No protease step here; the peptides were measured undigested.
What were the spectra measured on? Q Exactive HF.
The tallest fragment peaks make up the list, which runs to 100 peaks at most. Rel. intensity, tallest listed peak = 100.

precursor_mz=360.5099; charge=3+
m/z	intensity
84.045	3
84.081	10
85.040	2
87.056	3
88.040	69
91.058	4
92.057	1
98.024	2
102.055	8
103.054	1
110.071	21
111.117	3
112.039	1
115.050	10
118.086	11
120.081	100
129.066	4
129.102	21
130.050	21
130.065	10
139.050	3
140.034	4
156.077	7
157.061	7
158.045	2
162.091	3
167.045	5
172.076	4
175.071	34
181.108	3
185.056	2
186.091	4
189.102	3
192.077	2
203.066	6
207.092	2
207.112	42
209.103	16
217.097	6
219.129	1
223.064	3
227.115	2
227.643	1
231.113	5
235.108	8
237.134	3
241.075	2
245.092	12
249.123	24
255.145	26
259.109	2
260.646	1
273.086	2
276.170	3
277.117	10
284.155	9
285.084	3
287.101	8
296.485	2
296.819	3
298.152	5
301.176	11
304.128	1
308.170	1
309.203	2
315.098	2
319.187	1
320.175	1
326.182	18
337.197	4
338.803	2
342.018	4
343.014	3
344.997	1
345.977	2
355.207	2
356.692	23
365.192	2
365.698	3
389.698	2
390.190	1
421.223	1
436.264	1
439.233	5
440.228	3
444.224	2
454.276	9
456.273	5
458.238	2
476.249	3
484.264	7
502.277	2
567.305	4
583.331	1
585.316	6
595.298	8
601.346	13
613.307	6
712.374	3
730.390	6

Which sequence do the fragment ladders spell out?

Precursor (3+) at m/z 360.5099: neutral mass 1078.508 Da.

y fragments, read from the C-terminus, starting with one water and one proton (19.018):
y1 118.086: +99.068 = V
y2 255.145: +137.059 = H
y3 326.182: +71.037 = A
y4 454.276: +128.094 = K
y5 601.346: +147.070 = F
y6 730.390: +129.044 = E
Gap between the last y ion and the whole peptide (MH+): 349.13 = maybe W + Y; order not shown

That gives [349.13 Da]EFKAHV; these steps do not settle the rest.

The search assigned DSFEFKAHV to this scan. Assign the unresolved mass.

DSF accounts for the 349.13 gap (calc. 349.127).
Its calculated mass is 1078.508 Da, and the precursor gives 1078.508.

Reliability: 99%
Assigned peaks: y1 +V 118.09; y2 +H 255.15; y3 +A 326.18; y4 +K 454.28; y4^2 227.64; y5 +F 601.35; y5^2 301.18; y6 +E 730.39; y6^2 365.70; y7^2 +F 439.23; b2 +DS 203.07; y2-H2O 237.13; y3-H2O 308.17; y4-H2O 436.26; y4-NH3^2 219.13; y6-H2O 712.37; y6-H2O^2 356.69; b2-H2O 185.06; a1 88.04; a2 175.07; internal-AH-CO 181.11; internal-SF-CO 207.11; internal-AH 209.10; internal-SF-H2O 217.10; internal-SF 235.11; internal-FE-CO 249.12; internal-FE-H2O 259.11; internal-FK 276.17; internal-FE 277.12; internal-KAH 337.20; internal-EFKA 476.25; internal-FKAH 484.26; immonium E-H2O 84.05; immonium K-NH3 84.08; immonium E 102.06; immonium H 110.07; immonium F 120.08